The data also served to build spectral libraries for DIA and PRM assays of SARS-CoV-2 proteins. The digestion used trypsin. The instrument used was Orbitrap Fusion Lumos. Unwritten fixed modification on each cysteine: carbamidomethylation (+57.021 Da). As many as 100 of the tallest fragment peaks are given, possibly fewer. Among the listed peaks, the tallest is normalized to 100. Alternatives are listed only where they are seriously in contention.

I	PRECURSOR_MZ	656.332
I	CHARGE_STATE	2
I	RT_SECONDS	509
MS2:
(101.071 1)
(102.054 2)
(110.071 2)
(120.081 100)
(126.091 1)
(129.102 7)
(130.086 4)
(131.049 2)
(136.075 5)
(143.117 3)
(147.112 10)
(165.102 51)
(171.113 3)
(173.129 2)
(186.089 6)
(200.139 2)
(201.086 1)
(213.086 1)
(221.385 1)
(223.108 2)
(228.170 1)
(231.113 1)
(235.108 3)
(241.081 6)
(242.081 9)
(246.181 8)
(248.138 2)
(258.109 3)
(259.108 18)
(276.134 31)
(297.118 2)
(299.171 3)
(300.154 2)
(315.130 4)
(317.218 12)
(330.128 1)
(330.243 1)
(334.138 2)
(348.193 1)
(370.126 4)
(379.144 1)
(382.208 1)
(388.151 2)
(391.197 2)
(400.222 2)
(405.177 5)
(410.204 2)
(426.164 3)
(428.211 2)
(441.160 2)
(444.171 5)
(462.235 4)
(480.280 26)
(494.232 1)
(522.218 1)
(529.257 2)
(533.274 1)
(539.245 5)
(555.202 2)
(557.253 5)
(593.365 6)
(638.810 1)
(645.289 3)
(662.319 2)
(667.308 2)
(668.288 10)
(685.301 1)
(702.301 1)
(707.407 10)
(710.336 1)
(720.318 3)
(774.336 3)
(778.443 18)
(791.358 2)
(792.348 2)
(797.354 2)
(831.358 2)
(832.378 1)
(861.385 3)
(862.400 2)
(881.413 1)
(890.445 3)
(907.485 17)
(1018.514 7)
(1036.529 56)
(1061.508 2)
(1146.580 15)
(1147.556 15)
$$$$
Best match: FQEEANIYAVK
Posterior probability: 99%
Mods: none | Monoisotopic mass: 1310.6507 Da | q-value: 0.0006 | Residues the ladder does not order: F1-Q2
Ion assignments: 147.112 = y_1+, 246.181 = y_2+, 317.218 = y_3+, 480.280 = y_4+, 593.365 = y_5+, 707.407 = y_6+, 778.443 = y_7+, 907.485 = y_8+, 1036.529 = y_9+, 276.134 = b_2+, 405.177 = b_3+, 832.378 = b_7+, 129.102 = y_1-H2O+, 130.086 = y_1-NH3+, 228.170 = y_2-H2O+, 1018.514 = y_9-H2O+, 1146.580 = y_10-H2O+, 259.108 = b_2-NH3+, 388.151 = b_3-NH3+, 248.138 = a_2+, 143.117 = int(AV-CO), 171.113 = int(AV), 186.089 = int(AN), 201.086 = int(EA), 235.108 = int(YA), 258.109 = int(QE), 297.118 = int(EAN-H2O), 299.171 = int(ANI), 315.130 = int(EAN), 330.128 = int(EEA), 348.193 = int(IYA), 391.197 = int(NIY), 428.211 = int(EANI), 444.171 = int(EEAN), 462.235 = int(ANIY), 101.071 = Imm-Q, 102.054 = Imm-E, 120.081 = Imm-F, 136.075 = Imm-Y